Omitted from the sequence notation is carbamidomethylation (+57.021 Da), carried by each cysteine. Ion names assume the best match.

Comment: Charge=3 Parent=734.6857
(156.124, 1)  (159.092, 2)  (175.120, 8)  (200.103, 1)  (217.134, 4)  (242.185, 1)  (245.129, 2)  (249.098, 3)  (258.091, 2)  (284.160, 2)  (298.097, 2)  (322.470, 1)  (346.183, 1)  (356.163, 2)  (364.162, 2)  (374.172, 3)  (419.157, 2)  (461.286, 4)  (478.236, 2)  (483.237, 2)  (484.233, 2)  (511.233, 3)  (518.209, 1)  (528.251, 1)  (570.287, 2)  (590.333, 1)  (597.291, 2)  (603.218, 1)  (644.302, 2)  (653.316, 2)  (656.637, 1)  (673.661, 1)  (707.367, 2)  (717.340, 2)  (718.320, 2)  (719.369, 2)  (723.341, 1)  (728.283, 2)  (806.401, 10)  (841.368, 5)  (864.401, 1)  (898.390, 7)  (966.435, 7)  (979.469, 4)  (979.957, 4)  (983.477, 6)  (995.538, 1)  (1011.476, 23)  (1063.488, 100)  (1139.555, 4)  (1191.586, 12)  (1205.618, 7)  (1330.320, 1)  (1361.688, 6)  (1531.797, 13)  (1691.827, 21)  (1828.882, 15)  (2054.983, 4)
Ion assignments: [(175.120, "y1"), (461.286, "y4"), (590.333, "y5"), (719.369, "y6"), (806.401, "y7"), (966.435, "y8"), (1063.488, "y9"), (1191.586, "y10"), (1361.688, "y12"), (1531.797, "y14"), (1691.827, "y15"), (1828.882, "y16"), (979.469, "y17^2+"), (653.316, "y17^3+"), (2054.983, "y18"), (245.129, "b2"), (374.172, "b3"), (511.233, "b4"), (728.283, "b6"), (841.368, "b7"), (898.390, "b8"), (1011.476, "b9"), (570.287, "b10^2+"), (356.163, "b3-H2O"), (217.134, "a2"), (346.183, "a3"), (483.237, "a4"), (983.477, "a9"), (242.185, "internal-IK"), (258.091, "internal-PC"), (298.097, "internal-HC"), (364.162, "internal-PEH")]
Rank 1: FPEHCGIGIKPCSEEGTKR (99%)
Intensity explained: 85% | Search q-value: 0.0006

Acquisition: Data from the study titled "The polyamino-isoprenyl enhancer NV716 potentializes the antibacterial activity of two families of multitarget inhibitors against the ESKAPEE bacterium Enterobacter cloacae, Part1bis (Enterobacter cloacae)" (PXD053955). Sample species: Enterobacter cloacae. Recorded for this sample: strain: ATCC 23355; material: cell lysate; extract: streptavidin enrichment of click-labelled proteins. Proteolysis: trypsin. Acquired on Q Exactive Plus. Fragments with a clear isotope pattern were recalculated as singly charged ions.